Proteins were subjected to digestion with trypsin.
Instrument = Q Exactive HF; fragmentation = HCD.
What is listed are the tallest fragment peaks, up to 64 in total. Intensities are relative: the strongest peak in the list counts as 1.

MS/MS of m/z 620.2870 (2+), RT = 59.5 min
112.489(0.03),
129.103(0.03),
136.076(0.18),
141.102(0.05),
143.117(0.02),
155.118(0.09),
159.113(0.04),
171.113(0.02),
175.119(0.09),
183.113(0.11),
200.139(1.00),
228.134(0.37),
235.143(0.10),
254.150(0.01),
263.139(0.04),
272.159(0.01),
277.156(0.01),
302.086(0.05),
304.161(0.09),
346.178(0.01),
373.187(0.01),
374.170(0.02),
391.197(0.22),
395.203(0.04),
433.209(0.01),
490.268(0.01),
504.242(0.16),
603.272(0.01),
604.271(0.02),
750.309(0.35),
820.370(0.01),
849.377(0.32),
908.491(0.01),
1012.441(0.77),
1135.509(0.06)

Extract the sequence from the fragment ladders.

Neutral mass 1238.559 Da (precursor m/z 620.2870, 2+).

y series (read from the C-terminus; start 19.018, water plus a proton):
y1 175.119: +156.101 = R
y2 304.161: +129.042 = E
y3 433.209: +129.048 = E
y4 504.242: +71.033 = A
y6 750.309: +246.067 = a mass that would fit D + M
y7 849.377: +99.068 = V
y8 1012.441: +163.064 = Y
Between the last y ion and the whole peptide (MH+): 227.13 = a mass that would fit A + R, or L/I + N, or Q + V

The b ladder begins at 1.007 (a proton) and is read from the N-terminus:
b2 228.134: +227.127 = a mass that would fit A + R, or L/I + N, or Q + V
b3 391.197: +163.063 = Y
b4 490.268: +99.071 = V

What the steps support is {227.127}YV{246.067}AEER; they leave the rest open.

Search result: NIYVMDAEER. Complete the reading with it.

227.127 Da is NI, whose residues add up to 227.127.
246.067 Da is MD, whose residues add up to 246.067.
Its calculated mass is 1238.560 Da, and the precursor gives 1238.559.

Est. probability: 99%
Fragment annotation:
136.08,imm Y
175.12,y1
200.14,a2
228.13,b2
235.14,int YV-CO
263.14,int YV
277.16,int IY
304.16,y2
373.19,b3-H2O
374.17,b3-NH3
391.20,b3
433.21,y3
490.27,b4
504.24,y4
750.31,y6
849.38,y7
1012.44,y8